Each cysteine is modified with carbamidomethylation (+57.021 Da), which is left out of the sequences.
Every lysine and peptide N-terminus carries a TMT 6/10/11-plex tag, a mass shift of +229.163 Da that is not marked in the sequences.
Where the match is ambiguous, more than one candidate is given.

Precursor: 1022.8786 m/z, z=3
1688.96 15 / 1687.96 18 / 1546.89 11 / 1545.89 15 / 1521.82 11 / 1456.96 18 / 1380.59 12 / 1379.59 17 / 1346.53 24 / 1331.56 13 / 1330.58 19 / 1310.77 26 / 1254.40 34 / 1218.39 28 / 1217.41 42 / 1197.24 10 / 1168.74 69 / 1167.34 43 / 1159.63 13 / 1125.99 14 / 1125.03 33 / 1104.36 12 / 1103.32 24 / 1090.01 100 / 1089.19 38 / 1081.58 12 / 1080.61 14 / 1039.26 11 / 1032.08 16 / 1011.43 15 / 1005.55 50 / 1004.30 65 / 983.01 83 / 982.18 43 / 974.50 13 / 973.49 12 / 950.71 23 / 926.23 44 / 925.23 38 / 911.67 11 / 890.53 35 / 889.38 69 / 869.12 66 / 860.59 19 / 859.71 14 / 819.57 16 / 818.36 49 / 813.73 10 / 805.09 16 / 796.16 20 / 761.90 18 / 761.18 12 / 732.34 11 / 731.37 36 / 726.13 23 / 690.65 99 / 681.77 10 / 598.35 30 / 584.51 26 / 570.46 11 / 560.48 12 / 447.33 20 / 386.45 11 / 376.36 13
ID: RPDVVENQPDAASQLNVDASGNLAK 99%
Modified residues: only the fixed ones | Matched intensity: 70%
What each peak is: 447.33 is y2, 731.37 is y5, 818.36 is y6, 889.38 is y7, 1004.30 is y8, 1103.32 is y9, 1217.41 is y10, 1330.58 is y11, 950.71 is y17^2, 598.35 is b3, 1039.26 is b7, 1167.34 is b8, 1379.59 is b10, 690.65 is b10^2, 726.13 is b11^2, 761.18 is b12^2, 805.09 is b13^2, 869.12 is b14^2, 982.18 is b16^2, 1032.08 is b17^2, 1090.01 is b18^2, 1125.03 is b19^2, 1168.74 is b20^2, 1197.24 is b21^2, 1254.40 is b22^2, 1310.77 is b23^2, 1346.53 is b24^2, 859.71 is b14-18^2, 973.49 is b16-18^2, 1080.61 is b18-18^2, 1159.63 is b20-18^2, 1011.43 is a7, 925.23 is b6 or b15^2, 732.34 is y5+i, 890.53 is y7+i, 1104.36 is y9+i, 1218.39 is y10+i, 1331.56 is y11+i, 1380.59 is b10+i

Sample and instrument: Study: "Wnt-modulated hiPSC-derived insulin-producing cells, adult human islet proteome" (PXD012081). The specimen is from Homo sapiens. Experimental condition: run type: fraction series; material: hiPSC-derived pancreatic endocrine cells and adult pancreatic islets (mixed in TMT pool); extract: basic pH reversed-phase peptide fraction. Protease used: trypsin. Instrument used: Orbitrap Fusion. Fragmentation used: CID. The fragment scans are low resolution (about ±0.5 m/z).